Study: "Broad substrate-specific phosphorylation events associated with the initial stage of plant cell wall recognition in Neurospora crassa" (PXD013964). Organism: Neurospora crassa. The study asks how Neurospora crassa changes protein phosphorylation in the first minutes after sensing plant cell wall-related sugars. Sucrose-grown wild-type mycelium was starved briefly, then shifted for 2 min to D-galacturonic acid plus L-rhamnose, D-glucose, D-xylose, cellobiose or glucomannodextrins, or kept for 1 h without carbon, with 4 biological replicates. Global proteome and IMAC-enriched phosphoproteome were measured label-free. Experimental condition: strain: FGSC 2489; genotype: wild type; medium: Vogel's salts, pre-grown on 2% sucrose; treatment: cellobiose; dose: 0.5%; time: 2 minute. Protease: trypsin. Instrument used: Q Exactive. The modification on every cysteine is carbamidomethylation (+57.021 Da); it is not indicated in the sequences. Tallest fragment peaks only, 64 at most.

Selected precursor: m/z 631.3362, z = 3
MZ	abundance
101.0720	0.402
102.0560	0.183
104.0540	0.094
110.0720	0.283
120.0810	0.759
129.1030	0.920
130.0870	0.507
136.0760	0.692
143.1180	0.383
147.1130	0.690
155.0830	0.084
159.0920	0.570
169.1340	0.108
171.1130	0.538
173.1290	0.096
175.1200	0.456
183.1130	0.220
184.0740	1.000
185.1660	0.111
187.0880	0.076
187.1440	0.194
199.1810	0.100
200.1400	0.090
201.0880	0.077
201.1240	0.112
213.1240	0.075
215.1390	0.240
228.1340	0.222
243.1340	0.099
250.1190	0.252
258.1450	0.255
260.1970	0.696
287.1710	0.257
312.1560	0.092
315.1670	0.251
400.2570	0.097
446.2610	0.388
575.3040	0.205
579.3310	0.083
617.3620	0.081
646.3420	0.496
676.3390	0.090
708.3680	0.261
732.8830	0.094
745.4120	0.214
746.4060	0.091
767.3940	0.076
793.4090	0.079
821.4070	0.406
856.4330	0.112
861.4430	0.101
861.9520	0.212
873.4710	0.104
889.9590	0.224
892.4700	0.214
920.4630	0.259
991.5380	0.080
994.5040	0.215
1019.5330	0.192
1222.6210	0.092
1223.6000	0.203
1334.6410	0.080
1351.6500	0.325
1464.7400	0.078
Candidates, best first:
- IGSGLIEEVVQVAEGELK, carrying a sodium ion in place of a proton (+21.982 Da) at an undetermined site: 0.90
Precursor neutral mass: 1890.987 Da
What each peak is: y1+ at 147.11, y2+ at 260.20, y4+ at 446.26, y5+ at 575.30, y6+ at 646.34, y7+ at 745.41, y8+ at 873.47, y11+ at 1222.62, y12++ at 676.34, y13+ at 1464.74, y13++ at 732.88, y16++ at 861.44, y17++ at 889.96, b2+ at 171.11, b3+ at 258.15, b4+ at 315.17, b8+ at 821.41, b9+ at 920.46, b10+ at 1019.53, y1-H2O+ at 129.10, y1-NH3+ at 130.09, y8-NH3+ at 856.43, y12-NH3+ at 1334.64, a2+ at 143.12, a4+ at 287.17, a8+ at 793.41, a9+ at 892.47, a10+ at 991.54, internal VQ-CO at 200.14, internal AE at 201.09, internal IE-CO at 215.14, internal VQ at 228.13, internal IE at 243.13, imm(Q) at 101.07, imm(E) at 102.06